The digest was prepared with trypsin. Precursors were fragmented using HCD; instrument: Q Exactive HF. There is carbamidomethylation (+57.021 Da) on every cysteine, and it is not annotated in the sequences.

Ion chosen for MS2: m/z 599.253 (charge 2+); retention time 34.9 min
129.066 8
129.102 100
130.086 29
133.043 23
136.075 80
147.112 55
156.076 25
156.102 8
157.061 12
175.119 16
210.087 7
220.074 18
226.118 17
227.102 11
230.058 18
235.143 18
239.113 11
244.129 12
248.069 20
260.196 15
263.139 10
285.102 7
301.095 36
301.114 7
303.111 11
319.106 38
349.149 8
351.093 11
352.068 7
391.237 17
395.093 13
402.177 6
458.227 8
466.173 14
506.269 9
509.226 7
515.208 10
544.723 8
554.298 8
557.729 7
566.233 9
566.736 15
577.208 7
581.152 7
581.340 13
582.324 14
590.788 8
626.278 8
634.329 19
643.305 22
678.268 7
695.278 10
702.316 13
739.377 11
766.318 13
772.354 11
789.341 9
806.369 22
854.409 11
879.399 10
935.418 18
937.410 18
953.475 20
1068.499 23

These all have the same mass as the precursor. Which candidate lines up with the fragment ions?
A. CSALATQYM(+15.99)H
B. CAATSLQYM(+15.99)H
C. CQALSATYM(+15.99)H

A

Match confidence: secure, 99%
Fragment assignments: 133.043 (a(1)), 136.075 (imm. Y), 156.076 (y(1)), 220.074 (a(2)), 230.058 (b(2)-18), 239.113 (y(2)-64), 248.069 (b(2)), 285.102 (y(2)-18), 301.095 (b(3)-18), 303.111 (y(2)), 319.106 (b(3)), 402.177 (y(3)-64), 466.173 (y(3)), 577.208 (y(4)-17), 695.278 (y(5)), 702.316 (y(6)-64), 766.318 (y(6)), 879.399 (y(7))